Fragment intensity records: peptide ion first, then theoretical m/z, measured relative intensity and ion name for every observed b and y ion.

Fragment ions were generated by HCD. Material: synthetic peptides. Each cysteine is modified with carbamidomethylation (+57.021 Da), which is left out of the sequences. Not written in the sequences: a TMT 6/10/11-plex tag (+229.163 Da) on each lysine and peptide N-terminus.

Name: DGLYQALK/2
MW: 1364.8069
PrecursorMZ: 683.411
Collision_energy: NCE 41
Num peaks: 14
345.197 609 b1
376.276 799 y1
402.219 799 b2
489.360 370 y2
515.303 999 b3
560.397 410 y3
678.366 619 b4
688.456 200 y4
806.425 749 b5
851.519 180 y5
877.462 370 b6
964.603 20 y6
990.546 100 b7
1021.624 110 y7

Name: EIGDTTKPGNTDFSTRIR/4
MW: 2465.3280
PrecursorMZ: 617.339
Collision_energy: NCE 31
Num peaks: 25
175.119 90 y1
288.203 20 y2
359.213 50 b1
390.230 999 y6(2+)
447.743 10 y7(2+)
472.297 20 b2
529.318 10 b3
540.972 10 y12(3+)
574.655 10 y13(3+)
602.353 400 b7(2+)
608.337 579 y14(3+)
632.326 120 y11(2+)
644.345 290 b4
665.687 30 y16(3+)
679.390 20 b9(2+)
703.381 50 y17(3+)
727.051 90 b16(3+)
736.411 40 b10(2+)
745.393 20 b5
764.746 100 b17(3+)
779.452 20 y6
786.935 10 b11(2+)
844.449 729 b12(2+)
846.441 20 b6
894.479 10 y7

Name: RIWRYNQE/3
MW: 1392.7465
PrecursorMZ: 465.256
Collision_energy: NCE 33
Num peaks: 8
148.060 394 y1
193.639 342 b1(2+)
276.119 105 y2
386.271 79 b1
421.272 342 b4(2+)
502.803 394 b5(2+)
559.825 999 b6(2+)
623.854 131 b7(2+)

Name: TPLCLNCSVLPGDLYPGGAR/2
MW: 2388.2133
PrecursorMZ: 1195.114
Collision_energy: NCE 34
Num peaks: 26
175.119 160 y1
303.178 40 y3
331.218 859 b1
360.199 40 y4
457.252 529 y5
541.355 180 b3
620.315 140 y6
701.385 210 b4
733.399 999 y7
814.469 120 b5
848.426 40 y8
905.448 50 y9
928.512 100 b6
1002.500 879 y10
1030.009 90 y19(2+)
1088.543 40 b7
1115.584 310 y11
1175.575 130 b8
1214.653 90 y12
1274.643 240 b9
1301.685 80 y13
1387.728 280 b10
1461.715 60 y14
1575.758 100 y15
1656.829 70 b13
1688.842 60 y16

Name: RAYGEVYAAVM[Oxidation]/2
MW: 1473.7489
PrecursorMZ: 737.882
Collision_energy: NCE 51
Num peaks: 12
166.053 709 y1
265.122 100 y2
386.271 180 b1
403.722 839 b5(2+)
453.256 110 b6(2+)
457.308 30 b2
534.787 60 b7(2+)
620.372 30 b3
677.393 160 b4
806.436 999 b5
905.504 160 b6
1068.568 60 b7

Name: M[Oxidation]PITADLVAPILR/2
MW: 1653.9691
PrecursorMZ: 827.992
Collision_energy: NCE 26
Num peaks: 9
175.119 182 y1
377.206 999 b1
498.340 91 y4
781.529 726 y7
874.454 363 b6
967.594 91 y9
1068.641 91 y10
1157.644 182 b9
1278.778 908 y12

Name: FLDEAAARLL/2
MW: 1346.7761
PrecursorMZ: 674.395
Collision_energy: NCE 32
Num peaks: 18
132.102 20 y1
245.186 130 y2
377.239 410 b1
401.287 40 y3
472.324 50 y4
490.323 170 b2
543.361 60 y5
552.306 999 b8(2+)
605.350 949 b3
608.848 290 b9(2+)
614.398 330 y6
734.392 280 b4
743.441 809 y7
805.429 200 b5
858.468 160 y8
876.466 190 b6
947.504 90 b7
971.552 210 y9

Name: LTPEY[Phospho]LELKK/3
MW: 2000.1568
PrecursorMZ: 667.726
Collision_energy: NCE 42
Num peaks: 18
343.254 999 b1
367.270 130 y2(2+)
376.276 819 y1
423.812 240 y3(2+)
444.302 829 b2
488.334 70 y4(2+)
544.876 60 y5(2+)
666.391 80 y6(2+)
670.397 240 b4
733.534 130 y2
779.438 430 y8(2+)
829.962 70 y9(2+)
846.618 50 y3
913.427 60 b5
975.660 80 y4
1026.511 40 b6
1088.744 80 y5
1155.554 40 b7

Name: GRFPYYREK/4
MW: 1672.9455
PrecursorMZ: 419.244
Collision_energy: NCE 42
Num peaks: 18
222.150 999 b2(2+)
287.192 260 b1
295.684 250 b3(2+)
331.213 40 y3(2+)
344.211 140 b4(2+)
362.204 40 y6(3+)
376.276 539 y1
390.552 60 b7(3+)
412.745 300 y4(2+)
425.742 260 b5(2+)
443.293 60 b2
494.277 410 y5(2+)
505.318 440 y2
507.274 170 b6(2+)
542.803 549 y6(2+)
616.337 110 y7(2+)
649.846 30 b8(2+)
850.477 30 b5

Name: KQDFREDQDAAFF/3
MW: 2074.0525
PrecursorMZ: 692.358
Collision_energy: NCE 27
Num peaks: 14
166.086 270 y1
294.218 20 b1(2+)
313.155 400 y2
415.760 200 b3(2+)
567.345 10 b5(2+)
631.867 20 b6(2+)
689.380 200 b7(2+)
753.409 30 b8(2+)
810.923 200 b9(2+)
830.514 70 b3
846.441 330 b10(2+)
881.960 999 b11(2+)
955.494 220 b12(2+)
1245.553 30 y10

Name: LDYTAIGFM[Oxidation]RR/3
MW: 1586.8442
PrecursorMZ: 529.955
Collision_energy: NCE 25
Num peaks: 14
175.119 500 y1
341.676 80 y5(2+)
343.254 90 b1
398.218 130 y6(2+)
458.281 999 b2
565.792 999 y9(2+)
621.345 300 b3
682.345 140 y5
707.374 290 b10(2+)
722.392 330 b4
793.429 909 b5
795.429 140 y6
906.513 80 b6
963.535 100 b7

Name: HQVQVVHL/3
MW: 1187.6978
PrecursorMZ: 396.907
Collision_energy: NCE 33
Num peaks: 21
132.102 210 y1
184.118 180 b1(2+)
184.618 40 y3(2+)
234.152 170 y4(2+)
248.147 480 b2(2+)
269.161 739 y2
297.682 120 b3(2+)
298.182 30 y5(2+)
347.716 100 y6(2+)
361.711 769 b4(2+)
367.229 999 b1
368.229 310 y3
411.245 170 b5(2+)
411.745 50 y7(2+)
467.298 140 y4
495.288 490 b2
594.356 250 b3
595.356 120 y5
722.415 140 b4
821.483 80 b5
920.552 70 b6

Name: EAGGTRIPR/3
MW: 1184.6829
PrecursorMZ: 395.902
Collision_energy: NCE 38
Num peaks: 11
175.119 889 y1
272.172 959 y2
359.213 490 b1
385.256 450 y3
401.224 999 b6(2+)
414.246 779 y8(2+)
430.250 420 b2
457.766 90 b7(2+)
487.271 490 b3
544.293 460 b4
645.341 200 b5